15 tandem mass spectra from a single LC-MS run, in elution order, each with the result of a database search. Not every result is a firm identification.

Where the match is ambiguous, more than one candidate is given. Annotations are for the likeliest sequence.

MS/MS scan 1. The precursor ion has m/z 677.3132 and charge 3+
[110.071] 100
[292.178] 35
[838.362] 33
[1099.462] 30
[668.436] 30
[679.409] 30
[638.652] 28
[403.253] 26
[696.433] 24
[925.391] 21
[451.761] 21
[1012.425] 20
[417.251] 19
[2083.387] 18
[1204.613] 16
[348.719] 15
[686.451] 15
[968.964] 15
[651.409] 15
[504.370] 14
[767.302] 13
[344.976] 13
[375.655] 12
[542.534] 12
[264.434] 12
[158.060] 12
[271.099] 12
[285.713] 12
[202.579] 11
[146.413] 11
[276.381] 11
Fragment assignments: y10 = 838.362, y11 +S = 925.391, y12 +S = 1012.425, y13 +S = 1099.462, b4-H3PO4++ = 292.178, b5-H3PO4 = 696.433, b5-H3PO4++ = 348.719, b6-H3PO4++ = 417.251, H immonium = 110.071
Rank 1: [TMT6plex]-RGAS[Phospho]LHSSSGGGSSGSSSR
Reliability: probable, 90%
Other possibilities: none found
Formula: C72[13C]4H130N28[15N]O34P
Source protein: Transmembrane and coiled-coil domains protein 2 (TMCC2, O75069)
Residues: 163-181
Neutral mass: 2028.918 Da
Order taken from the database: R1-H6, G10-R19

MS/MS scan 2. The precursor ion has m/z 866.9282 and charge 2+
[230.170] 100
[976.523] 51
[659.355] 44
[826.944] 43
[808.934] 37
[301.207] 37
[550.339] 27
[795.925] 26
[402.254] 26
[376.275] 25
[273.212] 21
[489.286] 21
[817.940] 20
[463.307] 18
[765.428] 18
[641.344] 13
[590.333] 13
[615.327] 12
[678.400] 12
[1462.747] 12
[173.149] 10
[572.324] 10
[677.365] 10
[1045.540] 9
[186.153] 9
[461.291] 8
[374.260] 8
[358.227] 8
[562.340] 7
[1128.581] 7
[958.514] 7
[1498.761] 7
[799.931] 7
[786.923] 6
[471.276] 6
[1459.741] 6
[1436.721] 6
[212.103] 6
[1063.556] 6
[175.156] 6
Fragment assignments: y1 +K[TMT6plex] = 376.275, y2 +S = 463.307, y3 +S = 550.339, y4 +Q = 678.400, y5 +S = 765.428, y7 +PN = 976.523, b1 +[TMT6plex]-A = 301.207, b2 +T = 402.254, b3 +S = 489.286, b4 +T = 590.333, y7-H2O = 958.514, y8-H3PO4 = 1045.540, b3-H2O = 471.276, b4-H2O = 572.324, b5-H3PO4 = 659.355, a1 = 273.212, a2 = 374.260, a3 = 461.291, a4 = 562.340, precursor-H3PO4++ = 817.940, internal PN = 212.103, intact tag = 230.170
Rank 1: [TMT6plex]-ATSTS[Phospho]PNSQSSK[TMT6plex]
Reliability: secure, 98%
Other possibilities: none found
Formula: C62[13C]8H120N17[15N]2O29P
Source protein: Protein PRRC2C (PRRC2C, Q9Y520)
Residues: 2690-2701
Neutral mass: 1731.842 Da
Order taken from the database: P6-N7

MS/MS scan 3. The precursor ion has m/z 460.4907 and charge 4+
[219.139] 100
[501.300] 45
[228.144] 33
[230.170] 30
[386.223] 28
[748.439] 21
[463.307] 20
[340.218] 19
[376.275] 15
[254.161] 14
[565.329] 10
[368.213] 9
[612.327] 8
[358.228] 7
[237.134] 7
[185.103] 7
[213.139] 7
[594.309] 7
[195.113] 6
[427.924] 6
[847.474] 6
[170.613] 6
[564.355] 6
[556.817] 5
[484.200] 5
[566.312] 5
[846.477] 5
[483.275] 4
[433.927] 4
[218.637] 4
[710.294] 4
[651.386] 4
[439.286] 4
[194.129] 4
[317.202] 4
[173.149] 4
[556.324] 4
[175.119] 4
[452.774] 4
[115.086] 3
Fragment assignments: y1 +K[TMT6plex] = 376.275, y2 +S = 463.307, y3 +T = 564.355, y4 +S = 651.386, y5 +P = 748.439, y6++ +R = 452.774, y7++ +P = 501.300, y8++ +Q = 565.329, b1 +[TMT6plex]-S = 317.202, b2 +S[Phospho] = 484.200, b4 +PE = 710.294, y8-H2O++ = 556.324, y8-NH3++ = 556.817, b2-H3PO4 = 386.223, b3-H3PO4 = 483.275, intact tag = 230.170
Rank 1: [TMT6plex]-SS[Phospho]PEQPRPSTSK[TMT6plex]
Reliability: secure, 98%
Other possibilities: none found
Formula: C69[13C]8H130N19[15N]2O28P
Source protein: Protein PML (PML, P29590)
Residues: 504-515
Neutral mass: 1837.934 Da
Order taken from the database: P3-E4

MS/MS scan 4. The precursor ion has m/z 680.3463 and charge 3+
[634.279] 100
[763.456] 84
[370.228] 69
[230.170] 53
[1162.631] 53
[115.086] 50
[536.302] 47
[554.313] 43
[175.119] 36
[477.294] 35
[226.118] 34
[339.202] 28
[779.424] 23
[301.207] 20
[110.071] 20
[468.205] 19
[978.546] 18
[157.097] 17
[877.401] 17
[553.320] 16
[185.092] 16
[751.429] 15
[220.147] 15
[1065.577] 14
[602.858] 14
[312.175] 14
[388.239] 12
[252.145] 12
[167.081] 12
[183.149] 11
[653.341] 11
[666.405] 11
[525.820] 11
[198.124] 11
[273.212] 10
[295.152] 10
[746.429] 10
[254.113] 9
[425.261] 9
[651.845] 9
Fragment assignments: y1 +R = 175.119, y2 +H = 312.175, y3 +I = 425.261, y4 +Q = 553.320, y5 +L = 666.405, y6 +P = 763.456, y8 +SQ = 978.546, y9 +S = 1065.577, y10 +P = 1162.631, b1 +[TMT6plex]-A = 301.207, b2 +S[Phospho] = 468.205, b6 = 877.401, y2-NH3 = 295.152, y6-NH3 = 746.429, b2-H3PO4 = 370.228, b4-H3PO4 = 554.313, b4-H2O = 634.279, b6-H3PO4 = 779.424, a1 = 273.212, internal PS-CO = 157.097, internal PS-H2O = 167.081, internal PS = 185.092, internal PQ-CO = 198.124, internal PQ = 226.118, internal QPL = 339.202, H immonium = 110.071, intact tag = 230.170
Rank 1: [TMT6plex]-AS[Phospho]PSPQPSSQPLQIHR
Reliability: probable, 95%
Other possibilities: [TMT6plex]-ASPS[Phospho]PQPSSQPLQIHR - outside chance, 5%
The peaks do not settle the modification site.
Formula: C82[13C]4H141N25[15N]O29P
Source protein: Echinoderm microtubule-associated protein-like 4 (EML4, Q9HC35)
Residues: 143-158
Neutral mass: 2038.017 Da
Order taken from the database: P3-Q6, S9-Q10

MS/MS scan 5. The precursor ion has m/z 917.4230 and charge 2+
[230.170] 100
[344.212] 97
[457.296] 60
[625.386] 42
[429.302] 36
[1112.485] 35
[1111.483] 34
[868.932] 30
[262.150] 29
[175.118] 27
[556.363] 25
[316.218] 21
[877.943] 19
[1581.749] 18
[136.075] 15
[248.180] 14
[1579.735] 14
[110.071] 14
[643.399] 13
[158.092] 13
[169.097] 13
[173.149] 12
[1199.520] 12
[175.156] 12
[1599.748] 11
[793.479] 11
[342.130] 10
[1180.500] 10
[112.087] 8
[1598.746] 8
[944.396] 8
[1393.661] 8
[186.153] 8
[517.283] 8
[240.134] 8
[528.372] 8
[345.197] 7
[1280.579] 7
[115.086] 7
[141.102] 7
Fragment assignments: y1 +R = 175.118, y2 +S = 262.150, y9 = 1111.483, b1 +[TMT6plex]-N = 344.212, b2 +L = 457.296, b3 +V = 556.363, y1-NH3 = 158.092, y10-H3PO4 = 1180.500, b4-H3PO4 = 625.386, b6-H3PO4 = 793.479, a1 = 316.218, a2 = 429.302, a3 = 528.372, internal PA-CO = 141.102, internal PA = 169.097, R-NH3 immonium = 112.087, Y immonium = 136.075, intact tag = 230.170, y9 isotope = 1112.485
Rank 1: [TMT6plex]-NLVS[Phospho]PAYC[Carbamidomethyl]TQESR
Reliability: secure, 99%
Other possibilities: none found
Formula: C71[13C]4H122N20[15N]O28PS
Source protein: Gamma-taxilin (TXLNG, Q9NUQ3)
Residues: 94-106
Neutral mass: 1832.831 Da
Order taken from the database: P5-E11

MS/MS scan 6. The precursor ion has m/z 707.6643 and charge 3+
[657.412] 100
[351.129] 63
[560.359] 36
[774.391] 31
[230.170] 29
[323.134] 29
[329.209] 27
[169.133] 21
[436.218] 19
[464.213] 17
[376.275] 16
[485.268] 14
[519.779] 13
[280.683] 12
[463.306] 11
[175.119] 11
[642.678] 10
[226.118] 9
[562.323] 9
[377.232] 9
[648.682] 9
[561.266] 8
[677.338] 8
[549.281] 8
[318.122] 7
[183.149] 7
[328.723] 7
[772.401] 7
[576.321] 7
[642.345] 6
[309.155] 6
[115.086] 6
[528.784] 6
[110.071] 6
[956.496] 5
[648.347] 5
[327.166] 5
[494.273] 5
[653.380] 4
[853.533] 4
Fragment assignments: y1 +R = 175.119, y4 +TIC[Carbamidomethyl] = 549.281, y5 +Q = 677.338, y6 +P = 774.391, y2-NH3 = 318.122, y8-H3PO4 = 956.496, b5-H3PO4++ = 377.232, b7-H3PO4++ = 485.268, intact tag = 230.170
Rank 1: [TMT6plex]-LRGQS[Phospho]TDS[Phospho]LPQTIC[Carbamidomethyl]R
Reliability: favoured, 80%
Other possibilities: [TMT6plex]-LRGQST[Phospho]DS[Phospho]LPQTIC[Carbamidomethyl]R - outside chance, 5%
The peaks do not settle the modification site.
Source protein: FERM domain-containing protein 6 (FRMD6, Q96NE9)
Residues: 518-532
Neutral mass: 2119.971 Da

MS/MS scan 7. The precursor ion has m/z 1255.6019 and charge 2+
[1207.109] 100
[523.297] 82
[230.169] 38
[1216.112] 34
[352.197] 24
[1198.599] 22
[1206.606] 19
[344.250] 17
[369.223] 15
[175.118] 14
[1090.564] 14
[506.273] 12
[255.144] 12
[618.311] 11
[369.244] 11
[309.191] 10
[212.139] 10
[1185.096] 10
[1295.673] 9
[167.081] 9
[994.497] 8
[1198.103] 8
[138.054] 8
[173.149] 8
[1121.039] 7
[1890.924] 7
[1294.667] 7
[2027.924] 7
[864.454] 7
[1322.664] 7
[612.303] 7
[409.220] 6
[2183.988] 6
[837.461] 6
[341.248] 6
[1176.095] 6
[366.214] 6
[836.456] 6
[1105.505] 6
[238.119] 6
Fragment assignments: y1 +R = 175.118, y3 +PP = 369.223, y5 +PG = 523.297, b4 = 864.454, b8 = 1322.664, y2-NH3 = 255.144, y3-NH3 = 352.197, y4-NH3 = 409.220, y5-NH3 = 506.273, y12-H3PO4 = 1090.564, b6-NH3 = 1105.505, a4 = 836.456, a8 = 1294.667, precursor-H3PO4++ = 1206.606, intact tag = 230.169, a4 isotope = 837.461, a8 isotope = 1295.673
Rank 1: [TMT6plex]-RYWEEETVPTTAGAS[Phospho]PGPPR
Reliability: favoured, 75%
Other possibilities: [TMT6plex]-RYWEEETVPTT[Phospho]AGASPGPPR - outside chance, 10%; [TMT6plex]-RYWEEETVPT[Phospho]TAGASPGPPR - outside chance, 5%
The peaks do not settle the modification site.
Source protein: WD repeat-containing protein 46 (WDR46, O15213)
Residues: 27-46
Neutral mass: 2509.189 Da

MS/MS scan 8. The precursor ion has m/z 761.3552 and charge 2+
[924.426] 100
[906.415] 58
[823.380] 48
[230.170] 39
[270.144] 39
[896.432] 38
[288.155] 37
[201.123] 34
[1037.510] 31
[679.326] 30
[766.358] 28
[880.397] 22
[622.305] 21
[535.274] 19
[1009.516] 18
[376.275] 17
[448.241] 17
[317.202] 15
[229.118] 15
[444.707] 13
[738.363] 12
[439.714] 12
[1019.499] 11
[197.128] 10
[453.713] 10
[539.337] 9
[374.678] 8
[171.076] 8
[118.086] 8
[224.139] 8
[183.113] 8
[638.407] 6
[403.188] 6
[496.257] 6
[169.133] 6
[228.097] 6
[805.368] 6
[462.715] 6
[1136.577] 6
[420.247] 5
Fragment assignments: y1 +V = 118.086, b1 +[TMT6plex]-S = 317.202, b2 +M = 448.241, b3 +S = 535.274, b4 +S = 622.305, b5 +G = 679.326, b6 +S = 766.358, b7 +G = 823.380, b8 +T = 924.426, b9 +L = 1037.510, b10 +V = 1136.577, y2-H3PO4 = 201.123, y3-H3PO4 = 288.155, b7-H2O = 805.368, b8-H2O = 906.415, b9-H2O = 1019.499, a2 = 420.247, a6 = 738.363, a8 = 896.432, a9 = 1009.516, intact tag = 230.170
Rank 1: [TMT6plex]-SMSSGSGTLVST[Phospho]V
Reliability: favoured, 75%
Other possibilities: [TMT6plex]-SMSSGSGTLVS[Phospho]TV - outside chance, 25%
The peaks do not settle the modification site.
Neutral mass: 1520.696 Da

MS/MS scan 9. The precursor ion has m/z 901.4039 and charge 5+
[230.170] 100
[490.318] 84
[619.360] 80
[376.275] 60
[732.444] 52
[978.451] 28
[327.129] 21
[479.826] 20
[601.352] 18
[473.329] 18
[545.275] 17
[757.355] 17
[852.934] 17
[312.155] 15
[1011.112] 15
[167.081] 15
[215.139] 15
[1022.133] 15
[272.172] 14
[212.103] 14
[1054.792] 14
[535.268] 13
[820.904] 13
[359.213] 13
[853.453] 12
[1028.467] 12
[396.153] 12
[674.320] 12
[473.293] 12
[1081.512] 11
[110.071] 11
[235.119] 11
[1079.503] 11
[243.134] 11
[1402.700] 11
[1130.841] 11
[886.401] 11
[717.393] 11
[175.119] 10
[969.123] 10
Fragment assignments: y1 +K[TMT6plex] = 376.275, y2 +N = 490.318, y3 +E = 619.360, y4 +L = 732.444, b1 +[TMT6plex]-E = 359.213, b3 +GE = 545.275, b4 +E = 674.320, y2-NH3 = 473.293, y3-H2O = 601.352, b5-H3PO4 = 757.355, b6-H3PO4 = 886.401, internal PN = 212.103, internal LE-CO = 215.139, internal LE = 243.134, internal PND = 327.129, internal K[TMT6plex]TEE = 717.393, intact tag = 230.170
Rank 1: [TMT6plex]-EGEET[Phospho]EGSEEDDK[TMT6plex]ENDK[TMT6plex]TEEMPNDS[Phospho]VLENK[TMT6plex]
Reliability: outside chance, 30%
Other possibilities: [TMT6plex]-EGEET[Phospho]EGS[Phospho]EEDDK[TMT6plex]ENDK[TMT6plex]TEEMPNDSVLENK[TMT6plex] - outside chance, 20%; [TMT6plex]-EGEETEGS[Phospho]EEDDK[TMT6plex]ENDK[TMT6plex]TEEMPNDS[Phospho]VLENK[TMT6plex] - outside chance, 15%; [TMT6plex]-EGEET[Phospho]EGSEEDDK[TMT6plex]ENDK[TMT6plex]T[Phospho]EEMPNDSVLENK[TMT6plex] - outside chance, 10%
The peaks do not settle the modification site.
Neutral mass: 4501.983 Da

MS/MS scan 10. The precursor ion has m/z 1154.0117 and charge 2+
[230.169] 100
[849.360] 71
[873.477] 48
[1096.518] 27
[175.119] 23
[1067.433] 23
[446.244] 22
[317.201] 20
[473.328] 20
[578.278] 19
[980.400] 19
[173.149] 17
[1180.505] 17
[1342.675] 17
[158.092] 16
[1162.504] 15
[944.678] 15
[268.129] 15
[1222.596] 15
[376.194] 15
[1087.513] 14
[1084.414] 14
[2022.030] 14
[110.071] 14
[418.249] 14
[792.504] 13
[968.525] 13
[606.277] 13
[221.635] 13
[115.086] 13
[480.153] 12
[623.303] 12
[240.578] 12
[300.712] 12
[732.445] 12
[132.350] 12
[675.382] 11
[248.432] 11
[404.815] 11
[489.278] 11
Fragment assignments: y1 +R = 175.119, y4 +GGS = 376.194, y5 +L = 489.278, y7 +SV = 675.382, y9 +PT = 873.477, b1 +[TMT6plex]-S = 317.201, b2 +E = 446.244, b3 +C[Carbamidomethyl] = 606.277, b5 +QD = 849.360, b6 +M = 980.400, b7 +S = 1067.433, y1-NH3 = 158.092, b8-H2O = 1162.504, a2 = 418.249, a3 = 578.278, intact tag = 230.169
Rank 1: [TMT6plex]-SEC[Carbamidomethyl]QDMSLSS[Phospho]PTSVLGGSR
Reliability: probable, 95%
Other possibilities: none found
Formula: C86[13C]4H153N25[15N]O38PS2
Source protein: Pericentrin (PCNT, O95613)
Residues: 2183-2201
Neutral mass: 2306.009 Da
Order taken from the database: Q4-D5, L8-S10, P11-T12, S13-V14, G16-S18

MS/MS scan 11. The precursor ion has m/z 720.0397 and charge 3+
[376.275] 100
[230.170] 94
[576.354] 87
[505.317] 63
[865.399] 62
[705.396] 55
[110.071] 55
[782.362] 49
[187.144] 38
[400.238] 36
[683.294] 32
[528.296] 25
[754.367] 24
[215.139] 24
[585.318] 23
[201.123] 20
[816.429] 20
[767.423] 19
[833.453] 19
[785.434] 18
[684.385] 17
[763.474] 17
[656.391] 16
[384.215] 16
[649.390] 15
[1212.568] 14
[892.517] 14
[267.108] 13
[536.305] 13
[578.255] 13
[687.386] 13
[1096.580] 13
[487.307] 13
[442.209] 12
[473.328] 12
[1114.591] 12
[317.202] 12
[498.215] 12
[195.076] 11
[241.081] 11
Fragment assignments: y1 +K[TMT6plex] = 376.275, y2 +E = 505.317, y3 +A = 576.354, y4 +E = 705.396, y5 +Q = 833.453, b1 +[TMT6plex]-S = 317.202, b2 +T[Phospho] = 498.215, b4 +QG = 683.294, b5 +V = 782.362, b9 = 1212.568, y2-H2O = 487.307, y4-H2O = 687.386, y5-NH3 = 816.429, b2-H3PO4 = 400.238, b3-H3PO4 = 528.296, b4-H3PO4 = 585.318, b5-H3PO4 = 684.385, b6-H3PO4 = 785.434, b6-H2O = 865.399, b9-H3PO4 = 1114.591, a5 = 754.367, internal TL-CO = 187.144, internal VT = 201.123, internal TL = 215.139, intact tag = 230.170
Rank 1: [TMT6plex]-ST[Phospho]QGVTLTDLQEAEK[TMT6plex]
Reliability: probable, 95%
Other possibilities: none found
Formula: C83[13C]8H155N20[15N]2O35P
Source protein: Protein phosphatase 1 regulatory subunit 12A (PPP1R12A, O14974)
Residues: 695-709
Neutral mass: 2157.097 Da
Order taken from the database: Q3-G4, T6-D9

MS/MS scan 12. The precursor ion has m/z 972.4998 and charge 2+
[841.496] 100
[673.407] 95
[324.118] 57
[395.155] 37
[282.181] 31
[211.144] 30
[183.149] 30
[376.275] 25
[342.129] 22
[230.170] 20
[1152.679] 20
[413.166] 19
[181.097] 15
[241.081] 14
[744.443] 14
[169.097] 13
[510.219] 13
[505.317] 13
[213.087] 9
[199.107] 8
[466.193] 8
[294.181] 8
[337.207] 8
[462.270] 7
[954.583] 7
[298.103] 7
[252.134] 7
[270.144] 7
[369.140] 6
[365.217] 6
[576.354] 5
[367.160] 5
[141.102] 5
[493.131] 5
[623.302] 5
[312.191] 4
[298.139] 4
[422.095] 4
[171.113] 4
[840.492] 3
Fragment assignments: y1 +K[TMT6plex] = 376.275, y2 +E = 505.317, y3 +A = 576.354, y4 +P = 673.407, y5 +A = 744.443, y6 +P = 841.496, y7 +I = 954.583, y9 +PT = 1152.679, b2-H3PO4 = 241.081, b3-H3PO4 = 342.129, b3-H2O = 422.095, b4-H3PO4 = 413.166, b4-H2O = 493.131, b5-H3PO4 = 510.219, b6-H3PO4 = 623.302, internal AP-CO = 141.102, internal AP = 169.097, internal PT-CO = 171.113, internal PT-H2O = 181.097, internal PL-CO = 183.149, internal PT = 199.107, internal PL = 211.144, internal TAP-H2O = 252.134, internal TAP = 270.144, internal APL = 282.181, internal PTI-H2O = 294.181, internal PAE = 298.139, internal PTI = 312.191, intact tag = 230.170
Rank 1: [Acetyl]-S[Phospho]ETAPLAPTIPAPAEK[TMT6plex]
Reliability: probable, 95%
Other possibilities: none found
Formula: C81[13C]4H140N18[15N]O30P
Source protein: Histone H1.3 (H1-3, P16402)
Residues: 2-17
Neutral mass: 1942.985 Da
Order taken from the database: S1-A7, P8-T9

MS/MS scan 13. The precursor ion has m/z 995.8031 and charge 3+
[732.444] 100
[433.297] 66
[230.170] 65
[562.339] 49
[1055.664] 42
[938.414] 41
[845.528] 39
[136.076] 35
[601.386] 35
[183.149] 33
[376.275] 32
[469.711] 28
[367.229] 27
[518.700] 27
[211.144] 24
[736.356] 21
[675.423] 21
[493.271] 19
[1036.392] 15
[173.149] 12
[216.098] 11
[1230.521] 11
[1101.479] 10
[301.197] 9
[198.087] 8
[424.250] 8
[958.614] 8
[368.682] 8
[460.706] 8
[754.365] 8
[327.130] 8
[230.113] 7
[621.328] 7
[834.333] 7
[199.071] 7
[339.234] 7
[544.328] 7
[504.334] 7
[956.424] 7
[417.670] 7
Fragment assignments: y1 +K[TMT6plex] = 376.275, y2 +G = 433.297, y3 +E = 562.339, y4 +L = 675.423, y5 +G = 732.444, y6 +L = 845.528, y7 +L = 958.614, y8 +P = 1055.664, b1 +[TMT6plex]-H = 367.229, b2 +G = 424.250, b6 = 834.333, b6++ = 417.670, b8 +SD = 1036.392, b8++ = 518.700, y3-H2O = 544.328, b3-H3PO4 = 493.271, b5-H3PO4 = 621.328, b6-H3PO4 = 736.356, b6-H3PO4++ = 368.682, b8-H3PO4 = 938.414, b8-H3PO4++ = 469.711, b9-H3PO4 = 1101.479, b10-H3PO4 = 1230.521, a1 = 339.234, internal PL-CO = 183.149, internal NT-H2O = 198.087, internal PL = 211.144, internal NT = 216.098, internal TQ = 230.113, Y immonium = 136.076, intact tag = 230.170
Rank 1: [TMT6plex]-HGS[Phospho]GADSDYENTQSGDPLLGLEGK[TMT6plex]
Reliability: secure, 99%
Other possibilities: none found
Formula: C117[13C]8H196N31[15N]2O49P
Source protein: ARF GTPase-activating protein GIT1 (GIT1, Q9Y2X7)
Residues: 590-613
Neutral mass: 2984.387 Da
Order taken from the database: S3-D6, S7-D8, Y9-D16

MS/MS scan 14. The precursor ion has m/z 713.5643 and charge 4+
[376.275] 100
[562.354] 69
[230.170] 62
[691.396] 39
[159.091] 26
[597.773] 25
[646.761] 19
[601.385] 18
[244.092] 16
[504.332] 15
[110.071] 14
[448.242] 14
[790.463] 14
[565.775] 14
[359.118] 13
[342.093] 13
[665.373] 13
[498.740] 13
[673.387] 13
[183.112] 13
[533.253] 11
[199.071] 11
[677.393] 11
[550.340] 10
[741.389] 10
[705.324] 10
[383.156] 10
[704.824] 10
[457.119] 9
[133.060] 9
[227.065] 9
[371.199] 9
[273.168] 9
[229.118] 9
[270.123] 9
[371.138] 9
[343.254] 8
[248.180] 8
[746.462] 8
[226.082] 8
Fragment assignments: y1 +K[TMT6plex] = 376.275, y2 +W = 562.354, y3 +E = 691.396, y4 +V = 790.463, b1 +[TMT6plex]-L = 343.254, b4 +M[Oxidation]HN = 741.389, b4++ = 371.199, y2-NH3++ = 273.168, y3-H2O = 673.387, b4-CH4SO = 677.393, b7-H3PO4++ = 498.740, b9-H3PO4++ = 646.761, internal EV = 229.118, internal DQ = 244.092, internal DQD = 359.118, H immonium = 110.071, W immonium = 159.091, intact tag = 230.170
Rank 1: [TMT6plex]-LM[Oxidation]HNAS[Phospho]DS[Phospho]EVDQDDVVEWK[TMT6plex]
Reliability: probable, 90%
Other possibilities: none found
Formula: C109[13C]8H183N27[15N]2O47P2S
Source protein: Activity-dependent neuroprotector homeobox protein (ADNP, Q9H2P0)
Residues: 948-966
Neutral mass: 2850.228 Da
Order taken from the database: M2-N4, A5-V15

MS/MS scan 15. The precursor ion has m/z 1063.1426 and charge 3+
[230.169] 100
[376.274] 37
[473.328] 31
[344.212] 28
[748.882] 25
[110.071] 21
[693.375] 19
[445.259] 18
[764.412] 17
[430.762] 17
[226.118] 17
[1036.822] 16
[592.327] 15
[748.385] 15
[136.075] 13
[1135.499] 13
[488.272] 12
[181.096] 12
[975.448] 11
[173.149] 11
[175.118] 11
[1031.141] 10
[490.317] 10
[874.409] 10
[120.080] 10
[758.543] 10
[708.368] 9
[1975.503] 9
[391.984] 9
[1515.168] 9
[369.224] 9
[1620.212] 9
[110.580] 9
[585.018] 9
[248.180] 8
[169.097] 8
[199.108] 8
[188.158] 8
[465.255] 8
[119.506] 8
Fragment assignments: y1 +K[TMT6plex] = 376.274, y2 +N = 490.317, y5++ +RDV = 430.762, y6++ +D = 488.272, y10++ = 748.385, b1 +[TMT6plex]-N = 344.212, b2 +T = 445.259, b3 +F = 592.327, b4 +T = 693.375, b5 +A = 764.412, F immonium = 120.080, Y immonium = 136.075, intact tag = 230.169, y10++ isotope = 748.882
Rank 1: [TMT6plex]-NTFTAWS[Phospho]DEESDYEIDDRDVNK[TMT6plex]
Reliability: uncertain, 60%
Other possibilities: [TMT6plex]-NTFTAWSDEES[Phospho]DYEIDDRDVNK[TMT6plex] - outside chance, 25%; [TMT6plex]-NTFTAWSDEESDY[Phospho]EIDDRDVNK[TMT6plex] - outside chance, 5%
The peaks do not settle the modification site.
Source protein: La-related protein 1 (LARP1, Q6PKG0)
Residues: 621-642
Neutral mass: 3186.406 Da

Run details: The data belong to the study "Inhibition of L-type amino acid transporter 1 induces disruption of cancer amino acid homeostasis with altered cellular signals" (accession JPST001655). The origin of the sample is Homo sapiens. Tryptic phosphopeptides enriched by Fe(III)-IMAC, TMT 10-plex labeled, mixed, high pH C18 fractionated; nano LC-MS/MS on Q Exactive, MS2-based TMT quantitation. The sample: material: biliary tract cancer cells; strain: KKU-100; time: 15 min; extract: Fe(III)-IMAC phosphopeptide enrichment. Peptides were produced with trypsin as the protease. The mass spectrometer was Q Exactive.